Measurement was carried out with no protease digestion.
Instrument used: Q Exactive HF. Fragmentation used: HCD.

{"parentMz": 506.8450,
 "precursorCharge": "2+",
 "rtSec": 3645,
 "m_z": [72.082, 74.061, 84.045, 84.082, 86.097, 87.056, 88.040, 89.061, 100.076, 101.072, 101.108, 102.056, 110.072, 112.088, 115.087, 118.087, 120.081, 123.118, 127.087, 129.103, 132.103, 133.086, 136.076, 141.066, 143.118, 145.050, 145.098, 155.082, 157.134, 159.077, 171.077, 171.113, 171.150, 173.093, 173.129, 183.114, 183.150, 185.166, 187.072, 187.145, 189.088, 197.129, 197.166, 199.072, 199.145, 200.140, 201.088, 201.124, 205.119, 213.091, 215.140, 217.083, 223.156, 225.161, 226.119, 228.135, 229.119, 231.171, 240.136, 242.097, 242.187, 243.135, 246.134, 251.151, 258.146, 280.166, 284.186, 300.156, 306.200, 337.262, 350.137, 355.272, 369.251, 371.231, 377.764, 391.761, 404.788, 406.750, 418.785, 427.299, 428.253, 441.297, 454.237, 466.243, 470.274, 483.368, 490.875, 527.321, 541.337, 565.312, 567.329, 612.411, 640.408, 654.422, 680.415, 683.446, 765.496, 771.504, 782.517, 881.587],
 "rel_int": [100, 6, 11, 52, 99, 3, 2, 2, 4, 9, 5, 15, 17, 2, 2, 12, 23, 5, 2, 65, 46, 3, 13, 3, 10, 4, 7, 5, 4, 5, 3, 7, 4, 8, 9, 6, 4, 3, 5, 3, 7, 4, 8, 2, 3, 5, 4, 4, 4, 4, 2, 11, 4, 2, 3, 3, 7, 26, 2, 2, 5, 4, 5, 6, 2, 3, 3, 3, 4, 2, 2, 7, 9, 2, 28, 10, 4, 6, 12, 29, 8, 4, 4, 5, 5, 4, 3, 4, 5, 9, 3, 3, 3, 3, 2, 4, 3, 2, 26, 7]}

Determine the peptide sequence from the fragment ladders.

For precursor m/z 506.8450 and charge 2+: neutral mass 1011.675 Da.

y-ion ladder, read starting at the C-terminus, from H2O plus a proton (19.018):
y1 132.103: +113.085 = L/I
y2 231.171: +99.068 = V
y(n) 771.504: +540.333 = a gap (residues unknown)
From: last y ion; to: whole peptide (MH+); difference: 241.18 = a mass that would fit K + L/I

b series, N-terminal residue first, counted from a proton (1.007):
b2 242.187: +241.180 = a mass that would fit K + L/I
b3 355.272: +113.085 = L/I
b4 483.368: +128.096 = K
b5 612.411: +129.043 = E
b6 683.446: +71.035 = A
b7 782.517: +99.071 = V
b8 881.587: +99.070 = V
From the last b ion to the whole peptide (MH+, less water): 113.09 = L/I

Partial sequence: [gap 241.180]LKEAVVL. Mass does not tell L from I, so L stands for either.

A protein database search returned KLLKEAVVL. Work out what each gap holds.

KL accounts for the 241.180 gap (calc. 241.179).
Calculated mass 1011.669 Da; observed 1011.675 Da.

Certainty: firm, 99%
Ions assigned:
imm(V) 72.08
imm(L/I) 86.10
imm(K-NH3) 84.08
y1 132.10
y2 231.17
b7 782.52
imm(E) 102.06
imm(E-H2O) 84.05
b7²⁺ 391.76
KEAV internal 428.25
b8 881.59
b3 355.27
b2 242.19
a1 101.11
b6 683.45
b4 483.37
b8²⁺ 441.30
y6-H2O 640.41
b7-NH3 765.50
b5 612.41
EAV internal 300.16
y7 771.50
b2-NH3 225.16
LKE internal 371.23
b3-H2O 337.26